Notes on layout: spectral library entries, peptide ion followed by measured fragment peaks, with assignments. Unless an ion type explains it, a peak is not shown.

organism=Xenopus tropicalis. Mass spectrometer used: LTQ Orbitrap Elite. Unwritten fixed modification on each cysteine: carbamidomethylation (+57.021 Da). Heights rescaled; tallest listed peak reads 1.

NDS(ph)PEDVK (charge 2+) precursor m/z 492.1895
70.066 / 0.40 = immonium P; 72.081 / 0.20 = immonium V; 84.045 / 0.15 = immonium E-H2O; 84.081 / 0.45 = immonium K-NH3; 87.055 / 0.32 = a1; 88.040 / 1.00 = immonium D; 102.055 / 0.07 = immonium E; 129.102 / 0.81 = y1-H2O; 130.086 / 0.23 = y1-NH3; 147.112 / 0.54 = y1;
202.081 / 0.09 = a2; 213.050 / 0.16 = b2-NH3; 227.100 / 0.05 = int PE; 228.168 / 0.05 = y2-H2O; 230.077 / 0.17 = b2; 246.181 / 0.76 = y2; 299.097 / 0.18 = b3-H3PO4; 342.128 / 0.25 = int PED; 361.205 / 0.21 = y3; 397.073 / 0.05 = b3;
569.288 / 0.05 = y5-H2O; 587.302 / 0.39 = y5; 656.320 / 0.09 = y6-H3PO4
Probability correct: 0.99

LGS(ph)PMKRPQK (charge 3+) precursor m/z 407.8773
86.097 / 1.00 = immonium L/I; 129.102 / 0.27 = y1-H2O; 130.086 / 0.12 = y1-NH3; 147.113 / 0.12 = y1; 153.102 / 0.02 = b2-H2O; 171.112 / 0.02 = b2; 240.133 / 0.08 = b3-H3PO4; 258.143 / 0.04 = y2-NH3; 372.223 / 0.05 = y3; 442.758 / 0.11 = y7++;
477.269 / 0.08 = y8-H3PO4++; 505.780 / 0.72 = y9-H3PO4++; 528.321 / 0.05 = y4; 656.414 / 0.12 = y5; 787.454 / 0.09 = y6
Probability correct: 0.99

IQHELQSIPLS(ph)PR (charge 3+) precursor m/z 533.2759
110.071 / 0.38 = immonium H; 158.092 / 0.05 = y1-NH3; 175.118 / 0.36 = y1; 267.108 / 0.04 = int HE; 272.170 / 0.27 = y2; 325.155 / 0.08 = y5++; 454.275 / 0.07 = y4-H3PO4; 508.253 / 0.17 = b4; 551.327 / 1.00 = y5-H3PO4; 621.340 / 0.08 = b5;
649.306 / 0.24 = y5; 749.392 / 0.05 = b6; 818.416 / 0.15 = b7-H2O; 836.428 / 0.08 = b7
Probability correct: 0.99

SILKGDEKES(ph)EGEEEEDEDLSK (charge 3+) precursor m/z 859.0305
201.122 / 1.00 = b2; 216.133 / 0.10 = y2-H2O; 234.144 / 0.59 = y2; 242.185 / 0.44 = int LK; 347.228 / 0.40 = y3; 462.253 / 0.27 = y4; 591.297 / 0.24 = y5; 614.349 / 0.18 = b6; 706.323 / 0.19 = y6; 743.389 / 0.09 = b7;
757.349 / 0.08 = b14-H3PO4++; 826.366 / 0.20 = prec-H3PO4+++; 826.703 / 0.46 = prec-H3PO4+++ isotope; 835.366 / 0.26 = y7; 1018.405 / 0.27 = y18-H3PO4++; 1065.942 / 0.20 = b19-H3PO4++; 1082.454 / 0.19 = y19-H3PO4++; 1093.448 / 0.33 = y9; 1139.002 / 0.07 = y20-H3PO4++; 1279.519 / 0.33 = y11;
1477.568 / 0.10 = y13-H3PO4; 1606.631 / 0.08 = y14-H3PO4
Probability correct: 0.99

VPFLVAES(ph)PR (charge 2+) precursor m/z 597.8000
84.045 / 0.17 = immonium E-H2O; 86.097 / 0.27 = immonium L/I; 102.055 / 0.07 = immonium E; 120.080 / 0.40 = immonium F; 169.133 / 0.40 = a2; 175.119 / 0.09 = y1; 197.128 / 0.43 = b2; 217.133 / 0.61 = int PF-CO; 245.128 / 0.74 = int PF; 272.171 / 1.00 = y2;
344.196 / 0.27 = b3; 358.212 / 0.53 = int PFL; 429.284 / 0.24 = a4; 457.278 / 0.31 = b4; 470.236 / 0.16 = y4-H3PO4; 499.276 / 0.08 = y9-H3PO4++; 541.271 / 0.55 = y5-H3PO4; 639.254 / 0.32 = y5; 640.341 / 0.78 = y6-H3PO4; 641.337 / 0.17 = y6-H3PO4 isotope;
738.314 / 0.34 = y6; 753.419 / 0.65 = y7-H3PO4; 900.494 / 0.59 = y8-H3PO4; 901.484 / 0.25 = y8-H3PO4 isotope; 998.470 / 0.20 = y8; 999.461 / 0.05 = y8 isotope
Probability correct: 0.99

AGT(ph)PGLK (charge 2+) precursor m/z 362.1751
70.065 / 1.00 = immonium P; 84.081 / 0.77 = immonium K-NH3; 86.096 / 0.22 = immonium L/I; 101.071 / 0.11 = a2; 129.065 / 0.20 = b2; 129.102 / 0.77 = y1-H2O; 130.085 / 0.10 = y1-NH3; 147.112 / 0.24 = y1; 155.080 / 0.09 = int PG; 207.637 / 0.19 = y4++;
212.101 / 0.12 = b3-H3PO4; 249.157 / 0.23 = y5-H3PO4++; 249.654 / 0.06 = y5-H3PO4++ isotope; 260.195 / 0.06 = y2; 277.666 / 0.36 = y6-H3PO4++; 313.186 / 0.07 = prec-H3PO4++; 317.215 / 0.07 = y3; 414.268 / 0.84 = y4; 497.306 / 0.10 = y5-H3PO4; 554.325 / 0.47 = y6-H3PO4
Probability correct: 0.99